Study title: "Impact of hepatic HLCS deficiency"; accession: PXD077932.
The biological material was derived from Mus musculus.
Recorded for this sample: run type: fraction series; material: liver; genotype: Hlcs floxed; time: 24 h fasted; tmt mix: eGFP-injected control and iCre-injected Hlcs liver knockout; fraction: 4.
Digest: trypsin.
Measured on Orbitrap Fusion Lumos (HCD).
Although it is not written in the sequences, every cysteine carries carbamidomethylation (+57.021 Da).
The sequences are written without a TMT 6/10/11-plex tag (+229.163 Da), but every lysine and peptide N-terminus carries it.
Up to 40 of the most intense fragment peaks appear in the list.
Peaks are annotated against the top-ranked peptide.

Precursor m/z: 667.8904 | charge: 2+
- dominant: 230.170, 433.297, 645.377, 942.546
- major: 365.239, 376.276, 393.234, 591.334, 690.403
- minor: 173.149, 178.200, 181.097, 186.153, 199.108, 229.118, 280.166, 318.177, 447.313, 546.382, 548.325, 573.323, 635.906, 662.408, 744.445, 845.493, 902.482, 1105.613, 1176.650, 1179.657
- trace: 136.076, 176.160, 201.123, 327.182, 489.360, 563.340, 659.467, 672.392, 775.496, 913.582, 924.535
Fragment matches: 376.276 = y1 +K, 433.297 = y2 +G, 548.325 = y3 +D, 645.377 = y4 +P, 744.445 = y5 +V, 845.493 = y6 +T, 942.546 = y7 +P, 393.234 = b1 +Y, 591.334 = b3 +PT, 690.403 = b4 +V, 902.482 = b6 +PD, 924.535 = y7-H2O, 573.323 = b3-H2O, 672.392 = b4-H2O, 365.239 = a1, 563.340 = a3, 662.408 = a4, 181.097 = internal-PT-H2O, 199.108 = internal-PT, 201.123 = internal-TV, 136.076 = Y immonium, 230.170 = intact tag
Match: YPTVPDGK [0.99]
Modified residues: only the fixed ones
Molecular formula: C56[13C]8H101N11[15N]2O17
Precursor mass error: +1.1 ppm
Bond coverage: 7 of 7
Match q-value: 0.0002
Residues the ladder does not order: none